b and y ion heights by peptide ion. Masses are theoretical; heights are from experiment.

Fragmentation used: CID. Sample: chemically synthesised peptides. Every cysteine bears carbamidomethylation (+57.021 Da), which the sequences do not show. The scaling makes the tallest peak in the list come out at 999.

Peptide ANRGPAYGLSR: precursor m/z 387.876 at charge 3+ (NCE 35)
171.598 -- 110 b3^2
175.119 -- 30 y1
186.087 -- 20 b2
188.121 -- 20 y3^2
216.632 -- 50 y4^2
248.635 -- 30 b5^2
262.151 -- 260 y2
284.154 -- 250 b6^2
298.164 -- 609 y5^2
342.188 -- 30 b3
365.685 -- 769 b7^2
375.235 -- 250 y3
382.208 -- 90 y7^2
394.196 -- 10 b8^2
399.210 -- 30 b4
410.719 -- 30 y8^2
432.257 -- 999 y4
450.738 -- 80 b9^2
488.770 -- 90 y9^2
494.254 -- 20 b10^2
496.263 -- 40 b5
545.791 -- 40 y10^2
567.300 -- 320 b6
595.320 -- 270 y5
666.357 -- 50 y6
730.363 -- 40 b7
787.385 -- 20 b8

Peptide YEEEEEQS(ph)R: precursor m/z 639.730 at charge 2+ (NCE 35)
293.113 -- 999 b2
300.113 -- 40 y4^2
342.117 -- 140 y2
364.634 -- 120 y5^2
422.156 -- 450 b3
429.155 -- 40 y6^2
470.176 -- 390 y3
493.677 -- 370 y7^2
551.198 -- 789 b4
558.198 -- 549 y8^2
599.219 -- 939 y4
680.241 -- 120 b5
728.261 -- 450 y5
809.284 -- 380 b6
857.304 -- 340 y6
937.342 -- 130 b7
986.346 -- 979 y7
1104.340 -- 60 b8
1115.389 -- 50 y8

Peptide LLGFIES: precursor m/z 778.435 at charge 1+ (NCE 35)
227.175 -- 10 b2
284.197 -- 40 b3
348.177 -- 40 y3
431.265 -- 609 b4
495.245 -- 30 y4
544.349 -- 659 b5
552.266 -- 70 y5
665.350 -- 40 y6
673.392 -- 999 b6

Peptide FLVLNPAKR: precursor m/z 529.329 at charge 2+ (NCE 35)
175.119 -- 30 y1
261.160 -- 300 b2
293.177 -- 120 y5^2
303.214 -- 20 y2
349.719 -- 30 y6^2
360.228 -- 450 b3
374.251 -- 60 y3
399.253 -- 170 y7^2
442.274 -- 20 b8^2
455.795 -- 40 y8^2
471.304 -- 30 y4
473.312 -- 370 b4
585.347 -- 999 y5
587.355 -- 20 b5
698.431 -- 430 y6
797.499 -- 310 y7
883.540 -- 30 b8
910.583 -- 20 y8